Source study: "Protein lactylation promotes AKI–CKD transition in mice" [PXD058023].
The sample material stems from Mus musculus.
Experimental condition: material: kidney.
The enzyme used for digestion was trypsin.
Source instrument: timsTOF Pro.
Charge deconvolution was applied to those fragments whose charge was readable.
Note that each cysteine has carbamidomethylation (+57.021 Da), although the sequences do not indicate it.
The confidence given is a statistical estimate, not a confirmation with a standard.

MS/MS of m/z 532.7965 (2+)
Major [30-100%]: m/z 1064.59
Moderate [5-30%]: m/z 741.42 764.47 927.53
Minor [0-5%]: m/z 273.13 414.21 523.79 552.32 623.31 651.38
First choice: HYLVK[hydroxyisobutyryl]YR (85%)
Mods: hydroxyisobutyrylation on K5; Calculated monoisotopic mass: 1063.5815 Da; Order not shown by the fragments: K5-R7
Ion assignments: y3 +K[hydroxyisobutyryl]YR (552.32), y4 +V (651.38), y5 +L (764.47), y6 +Y (927.53), b3 +HYL (414.21), a2 (273.13), p-H2O++ (523.79), p (1064.59)